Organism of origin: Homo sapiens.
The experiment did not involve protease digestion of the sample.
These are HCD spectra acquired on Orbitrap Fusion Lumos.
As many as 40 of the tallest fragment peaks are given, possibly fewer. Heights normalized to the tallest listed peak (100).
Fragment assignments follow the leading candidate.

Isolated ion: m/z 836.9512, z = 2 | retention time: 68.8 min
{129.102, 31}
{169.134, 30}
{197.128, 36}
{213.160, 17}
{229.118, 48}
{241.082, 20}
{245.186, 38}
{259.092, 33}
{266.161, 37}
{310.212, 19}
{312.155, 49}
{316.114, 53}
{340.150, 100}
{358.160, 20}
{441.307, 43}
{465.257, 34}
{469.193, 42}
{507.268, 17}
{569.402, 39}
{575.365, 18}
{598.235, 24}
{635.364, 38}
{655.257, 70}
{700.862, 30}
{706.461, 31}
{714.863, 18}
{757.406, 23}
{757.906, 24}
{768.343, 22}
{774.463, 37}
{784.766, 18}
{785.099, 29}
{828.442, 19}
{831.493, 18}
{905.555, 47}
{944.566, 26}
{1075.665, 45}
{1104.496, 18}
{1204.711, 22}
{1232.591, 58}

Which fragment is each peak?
[(245.186, "y2 +LL"), (441.307, "y4 +PV"), (569.402, "y5 +K"), (706.461, "y6 +H"), (905.555, "y8 +AQ"), (1075.665, "y10 +GL"), (1204.711, "y11 +E"), (241.082, "b2 +[Gln->pyro-Glu]-QE"), (340.150, "b3 +V"), (469.193, "b4 +E"), (598.235, "b5 +E"), (655.257, "b6 +G"), (768.343, "b7 +L"), (1104.496, "b10 +AQH"), (1232.591, "b11 +K"), (714.863, "b13++ +PV"), (312.155, "a3"), (828.442, "prec-NH3++"), (169.134, "int PV-CO"), (197.128, "int PV"), (213.160, "int VL"), (229.118, "int EV"), (259.092, "int EE"), (266.161, "int HK"), (310.212, "int PVL"), (316.114, "int EEG"), (358.160, "int EVE"), (465.257, "int AQHK")]

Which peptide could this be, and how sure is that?
* [Gln->pyro-Glu]-QEVEEGLAQHKPVLL (secure, 99%)

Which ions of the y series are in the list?
y2, y4, y5, y6, y8, y10 and y11.

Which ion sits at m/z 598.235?
m/z 598.235 is due to b5, that is, the first 5 residues (QEVEE), charge 1+.

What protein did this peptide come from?
Alanine--glyoxylate aminotransferase (AGXT, P21549), residues 137 to 151.